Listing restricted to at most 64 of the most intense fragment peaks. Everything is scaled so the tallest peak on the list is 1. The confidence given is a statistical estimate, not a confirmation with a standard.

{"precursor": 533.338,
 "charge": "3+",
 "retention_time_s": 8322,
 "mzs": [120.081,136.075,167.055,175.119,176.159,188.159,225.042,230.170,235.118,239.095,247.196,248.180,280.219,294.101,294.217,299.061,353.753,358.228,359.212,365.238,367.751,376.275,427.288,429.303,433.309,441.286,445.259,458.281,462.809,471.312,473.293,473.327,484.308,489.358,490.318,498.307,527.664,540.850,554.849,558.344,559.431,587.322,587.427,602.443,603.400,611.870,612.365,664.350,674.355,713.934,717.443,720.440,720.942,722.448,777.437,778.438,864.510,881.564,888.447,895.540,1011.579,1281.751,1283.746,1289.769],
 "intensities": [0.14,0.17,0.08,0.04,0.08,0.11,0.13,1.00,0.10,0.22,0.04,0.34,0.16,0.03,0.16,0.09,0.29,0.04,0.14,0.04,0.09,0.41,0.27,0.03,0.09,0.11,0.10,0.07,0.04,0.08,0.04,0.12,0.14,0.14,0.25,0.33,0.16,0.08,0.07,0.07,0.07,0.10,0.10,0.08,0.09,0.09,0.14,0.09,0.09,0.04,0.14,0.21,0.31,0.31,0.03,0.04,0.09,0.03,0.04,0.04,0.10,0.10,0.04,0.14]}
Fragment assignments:
376.275  y1
490.318  y2
603.400  y3
717.443  y4
864.510  y5
1011.579  y6
587.427  b1
294.217  b1 2+
367.751  b2 2+
881.564  b3
441.286  b3 2+
498.307  b4 2+
554.849  b5 2+
611.870  b6 2+
473.293  y2-NH3
559.431  a1
527.664  precursor-NH3 3+
120.081  F immonium
230.170  intact tag
Proposed peptide: [TMT6plex]-K[TMT6plex]FFNLNK[TMT6plex] (near certain, 99%)
Matched intensity: 40% | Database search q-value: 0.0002 | Species: Homo sapiens

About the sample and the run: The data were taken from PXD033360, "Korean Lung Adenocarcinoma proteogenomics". Sample organism: Homo sapiens. Sample details: material: lung tissue; clinical group: never-smoker lung adenocarcinoma without EGFR or ALK alteration; extract: tryptic peptides, high-pH reversed-phase fraction, global proteome; fraction: 13. The digesting enzyme was trypsin. The mass spectrometer used was Q Exactive, with HCD as the fragmentation method.